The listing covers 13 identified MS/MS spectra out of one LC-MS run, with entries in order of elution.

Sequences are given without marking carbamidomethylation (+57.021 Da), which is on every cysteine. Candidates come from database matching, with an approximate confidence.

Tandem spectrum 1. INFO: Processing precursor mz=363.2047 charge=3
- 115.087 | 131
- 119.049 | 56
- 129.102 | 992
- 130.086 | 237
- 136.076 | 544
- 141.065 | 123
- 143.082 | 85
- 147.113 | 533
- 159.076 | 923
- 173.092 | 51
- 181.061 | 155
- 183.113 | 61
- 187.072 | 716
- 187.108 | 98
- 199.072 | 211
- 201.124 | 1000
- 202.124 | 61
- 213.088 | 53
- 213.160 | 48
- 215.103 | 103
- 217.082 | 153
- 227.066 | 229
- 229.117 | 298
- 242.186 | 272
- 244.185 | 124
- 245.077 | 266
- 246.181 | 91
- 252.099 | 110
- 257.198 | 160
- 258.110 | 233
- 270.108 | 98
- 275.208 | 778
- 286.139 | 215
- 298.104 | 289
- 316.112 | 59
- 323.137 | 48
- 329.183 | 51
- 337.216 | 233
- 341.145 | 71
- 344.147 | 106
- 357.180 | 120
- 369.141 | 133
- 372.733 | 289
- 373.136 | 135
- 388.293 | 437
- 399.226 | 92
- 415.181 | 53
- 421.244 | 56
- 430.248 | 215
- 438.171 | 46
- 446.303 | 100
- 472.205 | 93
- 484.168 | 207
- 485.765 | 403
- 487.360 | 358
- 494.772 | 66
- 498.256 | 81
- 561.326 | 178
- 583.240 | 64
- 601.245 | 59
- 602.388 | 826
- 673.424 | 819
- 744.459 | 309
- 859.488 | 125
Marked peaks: 115.087 (int. AA-CO) | 129.102 (y1-H2O) | 130.086 (y1-NH3) | 143.082 (int. AA) | 147.113 (y1) | 159.076 (int. DA-CO) | 187.072 (int. DA) | 187.108 (int. DV-CO) | 201.124 (a2) | 213.160 (int. VI) | 215.103 (int. DV) | 217.082 (int. ED-CO) | 227.066 (int. ED-H2O) | 229.117 (b2) | 242.186 (int. IK) | 244.185 (y4^2) | 245.077 (int. ED) | 257.198 (y2-H2O) | 258.110 (int. DAA) | 275.208 (y2) | 286.139 (int. ADV) | 298.104 (int. EDA-H2O) | 316.112 (int. EDA) | 337.216 (y6^2) | 344.147 (b3) | 357.180 (int. AADV) | 372.733 (y7^2) | 373.136 (int. DAAD) | 388.293 (y3) | 399.226 (int. ADVI) | 415.181 (b4) | 421.244 (y8-H2O^2) | 430.248 (y8^2) | 485.765 (y9-H2O^2) | 487.360 (y4) | 494.772 (y9^2) | 583.240 (b6-H2O) | 601.245 (b6) | 602.388 (y5) | 673.424 (y6) | 744.459 (y7) | 859.488 (y8)
Ranking:
1. VEDAADVIKK, probability 99%
Mods: none | Neutral mass: 1086.592 Da

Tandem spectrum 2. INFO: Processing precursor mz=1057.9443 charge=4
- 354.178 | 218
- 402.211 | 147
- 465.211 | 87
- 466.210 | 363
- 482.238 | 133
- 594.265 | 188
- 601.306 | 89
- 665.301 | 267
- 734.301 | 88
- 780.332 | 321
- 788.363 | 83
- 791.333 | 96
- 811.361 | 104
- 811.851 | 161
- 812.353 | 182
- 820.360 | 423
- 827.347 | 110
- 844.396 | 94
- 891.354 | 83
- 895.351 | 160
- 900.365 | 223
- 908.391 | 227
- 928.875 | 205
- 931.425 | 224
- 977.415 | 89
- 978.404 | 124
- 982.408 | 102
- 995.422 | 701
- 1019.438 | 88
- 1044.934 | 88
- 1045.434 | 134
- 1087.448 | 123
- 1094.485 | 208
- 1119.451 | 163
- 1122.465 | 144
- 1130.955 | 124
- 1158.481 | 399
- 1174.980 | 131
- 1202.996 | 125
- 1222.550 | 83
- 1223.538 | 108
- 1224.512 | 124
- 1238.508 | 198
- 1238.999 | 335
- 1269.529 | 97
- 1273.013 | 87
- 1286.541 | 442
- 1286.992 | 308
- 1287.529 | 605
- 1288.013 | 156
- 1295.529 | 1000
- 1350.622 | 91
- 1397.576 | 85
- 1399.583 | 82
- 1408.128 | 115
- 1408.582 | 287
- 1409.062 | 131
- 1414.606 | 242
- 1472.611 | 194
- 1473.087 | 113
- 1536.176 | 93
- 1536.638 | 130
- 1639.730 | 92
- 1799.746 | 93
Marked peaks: 354.178 (int. PQQ) | 402.211 (y4-CH4SO) | 466.210 (y4) | 482.238 (int. PQQQ) | 594.265 (y5) | 601.306 (y6-CH4SO) | 665.301 (y6) | 780.332 (b7) | 788.363 (y14-CH4SO^2) | 811.361 (y14-H2O^2) | 811.851 (y14-NH3^2) | 812.353 (y14-NH3^2 13C) | 820.360 (y14^2) | 844.396 (y8-CH4SO) | 891.354 (y8-NH3) | 895.351 (b8) | 900.365 (b17^2) | 908.391 (y8) | 928.875 (b18^2) | 931.425 (y9-CH4SO) | 977.415 (b19^2) | 978.404 (y9-NH3) | 995.422 (y9) | 1019.438 (y19-H2O^2) | 1087.448 (b21^2) | 1094.485 (y10-CH4SO) | 1119.451 (b10) | 1122.465 (b22-NH3^2) | 1130.955 (b22^2) | 1158.481 (y10) | 1202.996 (b24^2) | 1222.550 (y11-CH4SO) | 1238.508 (b25^2) | 1238.999 (b25^2 13C) | 1269.529 (y11-NH3) | 1286.541 (y11) | 1286.992 (b26-NH3^2) | 1295.529 (b26^2) | 1397.576 (y12-NH3) | 1399.583 (b28-NH3^2) | 1414.606 (y12) | 1639.730 (y14) | 1799.746 (b17)
Ranking:
1. SGSDYRNDSHSFSSSGQGPYGSSGANPQQQYSQDAQGSM[+15.9949]R, probability 90%
Mods: oxidation on M39 | Neutral mass: 4227.748 Da

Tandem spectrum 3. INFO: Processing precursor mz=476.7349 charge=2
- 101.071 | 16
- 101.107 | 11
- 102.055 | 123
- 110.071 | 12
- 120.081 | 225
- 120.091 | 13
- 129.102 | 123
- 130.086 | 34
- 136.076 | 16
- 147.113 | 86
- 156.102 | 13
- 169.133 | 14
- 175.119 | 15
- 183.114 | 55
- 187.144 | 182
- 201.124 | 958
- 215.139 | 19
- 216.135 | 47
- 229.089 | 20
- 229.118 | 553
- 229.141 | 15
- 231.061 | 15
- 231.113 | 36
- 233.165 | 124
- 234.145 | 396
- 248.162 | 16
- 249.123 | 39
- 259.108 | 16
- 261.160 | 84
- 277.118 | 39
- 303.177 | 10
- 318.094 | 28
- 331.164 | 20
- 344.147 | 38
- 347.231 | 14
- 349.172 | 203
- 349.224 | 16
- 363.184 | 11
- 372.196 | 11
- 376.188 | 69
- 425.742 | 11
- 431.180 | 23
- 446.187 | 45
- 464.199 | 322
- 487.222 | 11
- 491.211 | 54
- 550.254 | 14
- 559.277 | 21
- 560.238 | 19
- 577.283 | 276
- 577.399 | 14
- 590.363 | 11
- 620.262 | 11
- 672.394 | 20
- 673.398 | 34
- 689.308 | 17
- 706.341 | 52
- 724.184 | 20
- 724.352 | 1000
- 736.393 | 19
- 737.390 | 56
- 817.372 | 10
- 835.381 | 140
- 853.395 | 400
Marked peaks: 101.107 (imm(K)) | 102.055 (imm(E)) | 120.081 (imm(F)) | 129.102 (y1-H2O) | 130.086 (y1-NH3) | 147.113 (y1) | 201.124 (a2) | 216.135 (y2-H2O) | 229.118 (b2) | 231.061 (int. DD) | 233.165 (int. FL-CO) | 234.145 (y2) | 249.123 (int. EF-CO) | 259.108 (int. EF-H2O) | 261.160 (int. FL) | 277.118 (int. EF) | 318.094 (int. DDS) | 331.164 (y3-H2O) | 344.147 (int. LDD) | 349.172 (y3) | 376.188 (b3) | 431.180 (int. LDDS) | 446.187 (y4-H2O) | 464.199 (y4) | 491.211 (int. FLDD) | 559.277 (y5-H2O) | 577.283 (y5) | 706.341 (y6-H2O) | 724.352 (y6) | 835.381 (y7-H2O) | 853.395 (y7)
Ranking:
1. VEFLDDSK, probability 99%
Mods: none | Neutral mass: 951.455 Da

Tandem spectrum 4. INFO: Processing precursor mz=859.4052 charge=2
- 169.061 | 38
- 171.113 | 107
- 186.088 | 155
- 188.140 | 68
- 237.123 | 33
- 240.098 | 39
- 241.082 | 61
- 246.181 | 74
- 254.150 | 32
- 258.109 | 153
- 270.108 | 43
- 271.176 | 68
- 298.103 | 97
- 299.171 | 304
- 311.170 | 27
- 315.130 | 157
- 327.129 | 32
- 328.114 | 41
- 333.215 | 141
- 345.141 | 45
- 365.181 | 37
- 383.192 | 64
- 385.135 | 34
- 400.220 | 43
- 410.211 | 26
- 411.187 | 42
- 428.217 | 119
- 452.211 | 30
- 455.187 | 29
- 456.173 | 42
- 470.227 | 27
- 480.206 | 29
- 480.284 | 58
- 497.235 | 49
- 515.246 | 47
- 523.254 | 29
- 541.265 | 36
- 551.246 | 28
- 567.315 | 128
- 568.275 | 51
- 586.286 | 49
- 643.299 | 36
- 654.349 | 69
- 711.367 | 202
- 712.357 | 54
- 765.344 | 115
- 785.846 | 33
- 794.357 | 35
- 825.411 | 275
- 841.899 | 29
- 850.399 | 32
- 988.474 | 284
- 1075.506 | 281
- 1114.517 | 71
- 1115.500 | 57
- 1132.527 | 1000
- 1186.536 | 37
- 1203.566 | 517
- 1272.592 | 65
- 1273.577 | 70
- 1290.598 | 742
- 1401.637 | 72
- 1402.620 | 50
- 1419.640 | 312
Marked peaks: 171.113 (b2) | 186.088 (int. GQ) | 240.098 (int. QE-H2O) | 246.181 (y2) | 258.109 (int. QE) | 271.176 (a3) | 299.171 (b3) | 315.130 (int. GQE) | 327.129 (int. QES-H2O) | 333.215 (y3) | 345.141 (int. QES) | 400.220 (a4) | 411.187 (b4-NH3) | 428.217 (b4) | 480.284 (y4) | 497.235 (b5-H2O) | 515.246 (b5) | 567.315 (y5) | 568.275 (b6-H2O) | 586.286 (b6) | 654.349 (y6) | 711.367 (y7) | 765.344 (y15-H2O^2) | 794.357 (y16-NH3^2) | 825.411 (y8) | 850.399 (precursor-H2O^2) | 988.474 (y9) | 1075.506 (y10) | 1114.517 (y11-H2O) | 1115.500 (y11-NH3) | 1132.527 (y11) | 1186.536 (y12-NH3) | 1203.566 (y12) | 1272.592 (y13-H2O) | 1273.577 (y13-NH3) | 1290.598 (y13) | 1401.637 (y14-H2O) | 1402.620 (y14-NH3) | 1419.640 (y14)
Ranking:
1. LGQESAGSYNGSSFSVK, probability 99%
Mods: none | Neutral mass: 1716.796 Da

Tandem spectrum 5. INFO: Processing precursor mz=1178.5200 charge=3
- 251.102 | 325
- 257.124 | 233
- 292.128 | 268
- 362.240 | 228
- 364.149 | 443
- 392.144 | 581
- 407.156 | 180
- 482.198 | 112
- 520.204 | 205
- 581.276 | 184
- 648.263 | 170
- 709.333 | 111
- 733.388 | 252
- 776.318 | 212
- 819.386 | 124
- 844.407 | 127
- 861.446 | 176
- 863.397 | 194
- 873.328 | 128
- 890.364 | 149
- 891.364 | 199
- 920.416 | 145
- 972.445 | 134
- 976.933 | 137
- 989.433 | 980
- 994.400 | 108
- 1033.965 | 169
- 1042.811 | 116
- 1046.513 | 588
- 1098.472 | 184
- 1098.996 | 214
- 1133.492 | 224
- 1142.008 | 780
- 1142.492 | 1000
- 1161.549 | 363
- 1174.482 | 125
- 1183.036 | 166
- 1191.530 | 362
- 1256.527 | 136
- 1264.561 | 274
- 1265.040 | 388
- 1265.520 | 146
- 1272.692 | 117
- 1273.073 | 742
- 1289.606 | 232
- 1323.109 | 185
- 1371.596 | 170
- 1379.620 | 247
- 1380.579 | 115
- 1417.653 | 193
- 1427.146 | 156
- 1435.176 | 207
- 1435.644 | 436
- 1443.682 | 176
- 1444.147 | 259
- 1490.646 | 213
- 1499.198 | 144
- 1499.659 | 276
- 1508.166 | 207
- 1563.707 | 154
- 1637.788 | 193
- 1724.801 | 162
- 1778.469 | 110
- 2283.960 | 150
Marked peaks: 257.124 (int. QQ) | 292.128 (int. YQ) | 362.240 (y3) | 364.149 (a3) | 392.144 (b3) | 407.156 (int. DYQ) | 520.204 (b4) | 581.276 (y10^2) | 648.263 (b5) | 709.333 (y12^2) | 733.388 (y6) | 776.318 (b6) | 819.386 (y14^2) | 844.407 (y7-NH3) | 861.446 (y7) | 873.328 (b7-NH3) | 890.364 (b7) | 976.933 (y17^2) | 989.433 (b8) | 1033.965 (y18^2) | 1046.513 (y9) | 1098.472 (y19^2) | 1133.492 (y20-NH3^2) | 1142.008 (y20^2) | 1161.549 (y10) | 1183.036 (y21-NH3^2) | 1191.530 (y21^2) | 1264.561 (y22-NH3^2) | 1273.073 (y22^2) | 1289.606 (y11) | 1379.620 (y24^2) | 1417.653 (y12) | 1563.707 (y13-NH3) | 1724.801 (y15)
Ranking:
1. [+42.0106]-ADYQQQNVYVSENNNSGYQQDGQQNEQSKK, probability 99%
Mods: acetylation on the N-terminus | Neutral mass: 3532.538 Da

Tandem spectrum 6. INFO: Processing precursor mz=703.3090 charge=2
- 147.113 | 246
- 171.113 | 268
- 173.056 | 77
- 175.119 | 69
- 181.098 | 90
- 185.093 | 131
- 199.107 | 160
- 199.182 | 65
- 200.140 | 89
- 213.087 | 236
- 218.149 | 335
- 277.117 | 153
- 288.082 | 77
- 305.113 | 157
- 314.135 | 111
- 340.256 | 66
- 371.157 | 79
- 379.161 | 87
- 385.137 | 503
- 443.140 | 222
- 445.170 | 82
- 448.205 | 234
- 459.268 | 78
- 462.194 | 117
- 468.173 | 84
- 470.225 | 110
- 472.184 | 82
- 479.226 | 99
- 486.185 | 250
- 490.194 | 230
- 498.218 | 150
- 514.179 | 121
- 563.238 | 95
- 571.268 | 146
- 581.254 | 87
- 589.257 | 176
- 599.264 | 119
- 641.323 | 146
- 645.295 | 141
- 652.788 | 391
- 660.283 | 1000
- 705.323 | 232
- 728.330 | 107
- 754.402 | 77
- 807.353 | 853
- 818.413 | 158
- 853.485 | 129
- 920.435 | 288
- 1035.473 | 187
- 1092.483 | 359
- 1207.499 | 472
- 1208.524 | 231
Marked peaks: 147.113 (y1) | 171.113 (a2) | 173.056 (int. DG) | 181.098 (b2-H2O) | 185.093 (int. PD-CO) | 199.107 (b2) | 200.140 (y2-H2O) | 213.087 (int. PD) | 218.149 (y2) | 288.082 (int. DGD) | 314.135 (b3) | 371.157 (b4) | 385.137 (int. PDGD) | 443.140 (int. PDDD) | 448.205 (y4) | 468.173 (b5-H2O) | 486.185 (b5) | 498.218 (int. PDGDI) | 514.179 (int. PDDDA) | 563.238 (y5) | 571.268 (a6) | 581.254 (b6-H2O) | 599.264 (b6) | 652.788 (y12^2) | 660.283 (y6) | 728.330 (b7-H2O) | 807.353 (y7) | 920.435 (y8) | 1035.473 (y9) | 1092.483 (y10) | 1207.499 (y11)
Ranking:
1. TPDGDIFPDDDAK, probability 99%
Mods: none | Neutral mass: 1404.603 Da

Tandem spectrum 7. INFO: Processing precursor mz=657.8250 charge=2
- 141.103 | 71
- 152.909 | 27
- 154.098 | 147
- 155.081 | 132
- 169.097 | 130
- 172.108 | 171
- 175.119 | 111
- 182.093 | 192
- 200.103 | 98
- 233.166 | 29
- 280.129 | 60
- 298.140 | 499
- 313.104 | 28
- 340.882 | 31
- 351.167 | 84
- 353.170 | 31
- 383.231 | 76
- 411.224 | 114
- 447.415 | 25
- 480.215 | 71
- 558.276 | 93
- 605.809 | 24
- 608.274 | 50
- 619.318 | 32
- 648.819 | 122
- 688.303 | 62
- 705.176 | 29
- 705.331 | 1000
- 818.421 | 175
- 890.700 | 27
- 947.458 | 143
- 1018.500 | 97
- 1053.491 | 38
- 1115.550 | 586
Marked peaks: 141.103 (int. AP-CO) | 155.081 (int. PG) | 169.097 (int. AP) | 172.108 (a2) | 175.119 (y1) | 182.093 (b2-H2O) | 200.103 (b2) | 280.129 (b3-NH3) | 298.140 (int. PAE) | 351.167 (b4-NH3) | 353.170 (y6^2) | 411.224 (int. PAEI) | 480.215 (b5-NH3) | 558.276 (y10^2) | 608.274 (y5) | 648.819 (precursor-H2O^2) | 688.303 (y6-NH3) | 705.331 (y6) | 818.421 (y7) | 947.458 (y8) | 1018.500 (y9) | 1115.550 (y10)
Ranking:
1. QAPAEIPGFNDR, probability 99%
Mods: none | Neutral mass: 1313.635 Da

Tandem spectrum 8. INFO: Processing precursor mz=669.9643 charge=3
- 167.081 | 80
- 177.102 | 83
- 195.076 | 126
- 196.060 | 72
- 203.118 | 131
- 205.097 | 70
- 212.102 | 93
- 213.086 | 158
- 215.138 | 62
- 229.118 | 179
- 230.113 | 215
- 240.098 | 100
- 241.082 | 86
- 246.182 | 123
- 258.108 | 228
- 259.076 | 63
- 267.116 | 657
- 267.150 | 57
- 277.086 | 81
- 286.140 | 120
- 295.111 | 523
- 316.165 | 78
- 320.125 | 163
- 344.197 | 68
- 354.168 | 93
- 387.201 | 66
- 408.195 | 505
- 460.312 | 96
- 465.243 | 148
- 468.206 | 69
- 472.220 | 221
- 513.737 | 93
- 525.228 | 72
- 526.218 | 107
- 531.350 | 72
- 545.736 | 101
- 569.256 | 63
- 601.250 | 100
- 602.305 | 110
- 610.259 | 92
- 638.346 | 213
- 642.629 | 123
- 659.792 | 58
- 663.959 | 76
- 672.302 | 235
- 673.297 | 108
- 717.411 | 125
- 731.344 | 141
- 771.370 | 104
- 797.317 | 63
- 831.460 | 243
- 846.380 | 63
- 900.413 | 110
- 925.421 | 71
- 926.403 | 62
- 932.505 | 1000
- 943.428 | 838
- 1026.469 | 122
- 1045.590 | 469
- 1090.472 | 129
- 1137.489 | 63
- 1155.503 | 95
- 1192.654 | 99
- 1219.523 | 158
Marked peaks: 230.113 (a2) | 240.098 (b2-H2O) | 241.082 (b2-NH3) | 258.108 (b2) | 286.140 (int. LDG) | 320.125 (int. DGF) | 354.168 (b3-NH3) | 465.243 (y4) | 468.206 (b4-H2O) | 472.220 (y8^2) | 513.737 (y9-CH4SO^2) | 525.228 (b5-H2O) | 526.218 (b5-NH3) | 545.736 (y9^2) | 601.250 (y10-H2O^2) | 602.305 (y5) | 610.259 (y10^2) | 659.792 (y11^2) | 663.959 (precursor-H2O^3) | 672.302 (b6-H2O) | 731.344 (y6) | 771.370 (b7-H2O) | 846.380 (y7) | 900.413 (b8-H2O) | 925.421 (y8-H2O) | 926.403 (y8-NH3) | 943.428 (y8) | 1026.469 (y9-CH4SO) | 1090.472 (y9) | 1155.503 (y10-CH4SO) | 1219.523 (y10)
Ranking:
1. QELDGFVEM[+15.9949]PDEHGNFK, probability 99%
Mods: oxidation on M9 | Neutral mass: 2006.871 Da
Probable co-eluting peptide: M[+15.9949]FITNDAATIVK, charge 2, m/z 670.35; its peaks: 246.182 (y2) | 295.111 (b2) | 408.195 (b3) | 460.312 (y4) | 531.350 (y5) | 717.411 (y7) | 831.460 (y8) | 932.505 (y9) | 1045.590 (y10) | 1192.654 (y11)

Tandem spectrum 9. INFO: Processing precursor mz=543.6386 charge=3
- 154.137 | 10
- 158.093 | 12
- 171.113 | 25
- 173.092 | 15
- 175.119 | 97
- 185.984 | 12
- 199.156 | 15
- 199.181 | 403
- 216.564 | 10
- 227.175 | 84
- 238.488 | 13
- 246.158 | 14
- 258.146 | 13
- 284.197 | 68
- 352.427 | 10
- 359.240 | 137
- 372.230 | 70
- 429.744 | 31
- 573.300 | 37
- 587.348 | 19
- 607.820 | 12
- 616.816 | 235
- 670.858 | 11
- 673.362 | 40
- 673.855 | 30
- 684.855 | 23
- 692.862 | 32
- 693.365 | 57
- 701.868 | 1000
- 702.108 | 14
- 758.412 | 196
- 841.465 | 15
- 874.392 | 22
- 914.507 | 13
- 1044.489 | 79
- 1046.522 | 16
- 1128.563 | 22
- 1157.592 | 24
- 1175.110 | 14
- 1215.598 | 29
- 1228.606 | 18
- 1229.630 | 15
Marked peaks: 158.093 (y1-NH3) | 171.113 (int. IG) | 175.119 (y1) | 199.181 (a2) | 227.175 (b2) | 246.158 (y2) | 258.146 (int. GIS) | 284.197 (b3) | 359.240 (y3) | 372.230 (y6^2) | 429.744 (y7^2) | 573.300 (y10^2) | 587.348 (y5) | 616.816 (y11^2) | 673.362 (y12^2) | 692.862 (y13-H2O^2) | 701.868 (y13^2) | 758.412 (y14^2) | 1128.563 (y10-NH3) | 1215.598 (y11-NH3)
Ranking:
1. IIGISGTEDRLDIAR, probability 99%
Mods: none | Neutral mass: 1627.894 Da

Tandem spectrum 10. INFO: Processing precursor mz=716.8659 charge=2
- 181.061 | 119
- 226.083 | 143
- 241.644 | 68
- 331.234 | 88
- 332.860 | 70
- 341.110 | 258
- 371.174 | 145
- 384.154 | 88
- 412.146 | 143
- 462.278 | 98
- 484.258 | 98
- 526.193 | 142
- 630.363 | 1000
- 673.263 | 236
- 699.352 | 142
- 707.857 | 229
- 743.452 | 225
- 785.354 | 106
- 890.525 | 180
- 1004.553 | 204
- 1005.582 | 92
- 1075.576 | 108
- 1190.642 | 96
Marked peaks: 226.083 (b2-NH3) | 331.234 (y3) | 341.110 (b3-NH3) | 371.174 (int. PAMA) | 412.146 (b4-NH3) | 462.278 (y4) | 484.258 (int. PAMAL) | 526.193 (b5-NH3) | 630.363 (y6) | 673.263 (b6-NH3) | 707.857 (precursor-H2O^2) | 743.452 (y7) | 785.354 (b7-H2O) | 890.525 (y8) | 1004.553 (y9) | 1075.576 (y10) | 1190.642 (y11)
Ranking:
1. QNDANFIPAMALK, probability 99%
Mods: none | Neutral mass: 1431.717 Da

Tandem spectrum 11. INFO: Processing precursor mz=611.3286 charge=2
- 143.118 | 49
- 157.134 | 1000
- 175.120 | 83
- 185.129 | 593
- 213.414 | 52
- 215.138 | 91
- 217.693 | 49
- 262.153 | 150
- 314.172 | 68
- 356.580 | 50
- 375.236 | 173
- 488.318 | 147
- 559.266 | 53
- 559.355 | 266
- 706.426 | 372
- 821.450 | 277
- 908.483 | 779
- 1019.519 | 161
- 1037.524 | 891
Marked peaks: 157.134 (a2) | 175.120 (y1) | 185.129 (b2) | 262.153 (y2) | 314.172 (b3) | 375.236 (y3) | 488.318 (y4) | 559.355 (y5) | 706.426 (y6) | 821.450 (y7) | 908.483 (y8) | 1019.519 (y9-H2O) | 1037.524 (y9)
Ranking:
1. ALESDFALLSR, probability 99%
Mods: none | Neutral mass: 1220.643 Da

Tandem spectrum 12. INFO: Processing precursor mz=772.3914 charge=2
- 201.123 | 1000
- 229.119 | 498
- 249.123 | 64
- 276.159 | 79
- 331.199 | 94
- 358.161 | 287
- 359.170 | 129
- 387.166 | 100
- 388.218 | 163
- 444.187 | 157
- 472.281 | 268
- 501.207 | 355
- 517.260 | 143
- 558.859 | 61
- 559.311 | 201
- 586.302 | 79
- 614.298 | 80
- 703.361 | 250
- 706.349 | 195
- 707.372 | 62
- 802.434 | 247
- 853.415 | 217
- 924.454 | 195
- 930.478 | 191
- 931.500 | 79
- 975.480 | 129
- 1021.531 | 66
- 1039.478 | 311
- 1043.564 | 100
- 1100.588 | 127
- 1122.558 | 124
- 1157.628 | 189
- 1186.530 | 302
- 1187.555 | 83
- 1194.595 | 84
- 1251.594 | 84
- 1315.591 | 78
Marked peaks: 331.199 (y3) | 359.170 (a4) | 387.166 (b4) | 388.218 (y4) | 444.187 (b5) | 501.207 (b6) | 517.260 (y5) | 586.302 (a7) | 614.298 (b7) | 703.361 (y7) | 802.434 (y8) | 930.478 (y9) | 1043.564 (y10) | 1100.588 (y11) | 1157.628 (y12)
Ranking:
1. [-17.0265]-QAGFGGLQVSVEGPSK, probability 99%
Mods: cyclisation to pyroglutamate on the N-terminus | Neutral mass: 1542.768 Da
Probable co-eluting peptide: DLEFDAFM[+15.9949]SPVEK, charge 2, m/z 772.35; its peaks: 229.119 (b2) | 358.161 (b3) | 559.311 (y5) | 853.415 (y7) | 924.454 (y8) | 1039.478 (y9) | 1315.591 (y11)

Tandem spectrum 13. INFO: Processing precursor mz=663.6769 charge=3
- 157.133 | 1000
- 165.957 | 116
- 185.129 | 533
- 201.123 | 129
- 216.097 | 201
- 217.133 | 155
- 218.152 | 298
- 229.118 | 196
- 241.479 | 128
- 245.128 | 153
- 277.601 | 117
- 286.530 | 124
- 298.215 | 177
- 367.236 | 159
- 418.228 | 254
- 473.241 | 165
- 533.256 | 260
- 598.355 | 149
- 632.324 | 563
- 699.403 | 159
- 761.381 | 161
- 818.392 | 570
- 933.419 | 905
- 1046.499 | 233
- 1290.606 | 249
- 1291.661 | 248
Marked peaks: 157.133 (a2) | 185.129 (b2) | 201.123 (y2-NH3) | 216.097 (int. NT) | 217.133 (int. PF-CO) | 218.152 (y2) | 229.118 (int. LD) | 245.128 (int. PF) | 298.215 (b3) | 367.236 (b4-H2O) | 418.228 (y4) | 473.241 (int. PFLD) | 533.256 (y5) | 598.355 (b6) | 632.324 (y6) | 699.403 (b7) | 761.381 (y7) | 818.392 (y8) | 933.419 (y9) | 1046.499 (y10) | 1290.606 (y12)
Ranking:
1. AILSVNTPFLDGEVDAEAK, probability 99%
Mods: none | Neutral mass: 1988.009 Da

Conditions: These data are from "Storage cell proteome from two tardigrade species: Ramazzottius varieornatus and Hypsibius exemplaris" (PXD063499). Organisms in this study: Ramazzottius varieornatus and Hypsibius exemplaris. Two tardigrade species with different desiccation tolerance were compared by proteomics of their isolated storage cells, aiming to identify protein differences that could explain the tolerance disparity. Storage cells were isolated from starved adult animals of each species. Sample details: material: storage cells; treatment: starved 48 h. The digestion used trypsin. Fragmentation by HCD; spectra measured on Orbitrap Exploris 480.